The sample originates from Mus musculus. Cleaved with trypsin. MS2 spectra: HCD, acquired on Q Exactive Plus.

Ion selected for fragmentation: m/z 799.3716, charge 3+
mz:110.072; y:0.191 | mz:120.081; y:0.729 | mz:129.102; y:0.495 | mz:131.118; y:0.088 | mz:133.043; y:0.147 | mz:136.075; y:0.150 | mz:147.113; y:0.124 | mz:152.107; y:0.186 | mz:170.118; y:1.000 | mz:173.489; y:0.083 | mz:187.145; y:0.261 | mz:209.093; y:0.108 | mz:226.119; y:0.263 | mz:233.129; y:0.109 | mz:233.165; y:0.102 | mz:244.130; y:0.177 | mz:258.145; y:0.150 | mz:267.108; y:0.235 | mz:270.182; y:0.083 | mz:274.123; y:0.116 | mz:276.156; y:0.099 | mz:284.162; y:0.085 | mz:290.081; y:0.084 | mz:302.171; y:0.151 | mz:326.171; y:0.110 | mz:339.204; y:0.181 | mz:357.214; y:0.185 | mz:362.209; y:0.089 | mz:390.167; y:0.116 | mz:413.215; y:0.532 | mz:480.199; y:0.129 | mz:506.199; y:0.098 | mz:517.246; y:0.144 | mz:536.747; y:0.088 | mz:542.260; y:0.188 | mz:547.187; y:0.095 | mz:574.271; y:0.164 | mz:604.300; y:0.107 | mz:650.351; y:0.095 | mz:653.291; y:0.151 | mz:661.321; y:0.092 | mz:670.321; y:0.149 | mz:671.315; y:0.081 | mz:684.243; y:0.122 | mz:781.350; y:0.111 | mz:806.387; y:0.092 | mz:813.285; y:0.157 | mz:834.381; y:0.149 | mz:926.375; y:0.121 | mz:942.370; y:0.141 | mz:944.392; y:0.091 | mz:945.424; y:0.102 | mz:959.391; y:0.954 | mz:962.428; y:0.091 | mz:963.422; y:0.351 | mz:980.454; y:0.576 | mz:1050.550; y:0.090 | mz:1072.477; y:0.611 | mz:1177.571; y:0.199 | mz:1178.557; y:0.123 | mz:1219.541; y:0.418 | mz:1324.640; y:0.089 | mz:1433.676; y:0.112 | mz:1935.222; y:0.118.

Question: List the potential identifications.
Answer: DKLC[Carbamidomethyl]GPYEK[hydroxyisobutyryl]FIC[Carbamidomethyl]EQEHEK - fairly confident

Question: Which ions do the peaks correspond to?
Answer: 110.072 is immonium H, 120.081 is immonium F, 129.102 is y1-H2O, 133.043 is immonium C(cam), 136.075 is immonium Y, 147.113 is y1, 226.119 is b2-H2O, 244.130 is b2, 258.145 is y2-H2O, 267.108 is internal EH, 274.123 is internal LC[Carbamidomethyl], 276.156 is y2, 290.081 is internal C[Carbamidomethyl]E, 339.204 is b3-H2O, 357.214 is b3, 362.209 is internal K[hydroxyisobutyryl]F, 390.167 is internal PYE, 413.215 is y3, 480.199 is y7 2+, 517.246 is b4, 536.747 is y8 2+, 542.260 is y4, 547.187 is internal C[Carbamidomethyl]EQE, 574.271 is b5, 604.300 is internal PYEK[hydroxyisobutyryl], 653.291 is y5-NH3, 670.321 is y5, 671.315 is b6, 781.350 is y6-H2O, 806.387 is a7, 834.381 is b7, 942.370 is y7-NH3, 945.424 is b8-H2O, 959.391 is y7, 963.422 is b8, 1072.477 is y8, 1177.571 is b9, 1219.541 is y9, 1324.640 is b10, 1433.676 is y10

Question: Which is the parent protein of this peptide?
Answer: Heat shock protein 105 kDa (Hsph1, Q61699), residues 648 to 665.

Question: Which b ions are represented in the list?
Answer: b2, b3, b4, b5, b6, b7, b8, b9 and b10.

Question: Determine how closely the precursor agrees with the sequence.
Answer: The m/z should be 799.3681 in theory, so the error is +4.4 ppm.

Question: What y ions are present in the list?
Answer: y1, y2, y3, y4, y5, y7, y8, y9 and y10.